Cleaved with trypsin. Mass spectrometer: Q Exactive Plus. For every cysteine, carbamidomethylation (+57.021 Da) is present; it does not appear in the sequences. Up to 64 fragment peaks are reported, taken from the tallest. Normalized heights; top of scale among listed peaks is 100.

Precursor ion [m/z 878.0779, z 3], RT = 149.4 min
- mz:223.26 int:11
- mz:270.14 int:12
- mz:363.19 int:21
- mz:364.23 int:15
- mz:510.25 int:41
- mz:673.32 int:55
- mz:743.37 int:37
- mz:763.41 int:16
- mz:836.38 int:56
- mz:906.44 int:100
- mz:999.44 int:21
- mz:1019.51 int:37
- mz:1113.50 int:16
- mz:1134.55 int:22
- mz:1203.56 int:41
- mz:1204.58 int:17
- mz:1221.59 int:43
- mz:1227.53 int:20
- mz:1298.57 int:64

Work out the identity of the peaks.
363.19 [y3 +SEK]; 510.25 [y4 +F]; 673.32 [y5 +Y]; 836.38 [y6 +Y]; 999.44 [y7 +Y]; 1113.50 [y8 +N]; 1227.53 [y9 +N]; 1298.57 [y10 +A]; 364.23 [b3 +LIH]; 743.37 [b6 +TYD]; 906.44 [b7 +Y]; 1019.51 [b8 +I]; 1134.55 [b9 +D]; 1221.59 [b10 +S]; 1203.56 [b10-H2O]

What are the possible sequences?
LIHTYDYIDSIANNYYYFSEK 99%

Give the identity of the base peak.
The ion observed at m/z 906.44 is b7. It represents the first 7 residues (LIHTYDY), charge 1+.

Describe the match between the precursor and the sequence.
The m/z calculates to 878.0796, so the error is -1.9 ppm.

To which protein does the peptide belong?
High molecular weight rhoptry protein 2 (RhopH2, A0A509AKZ5), residues 622 to 642.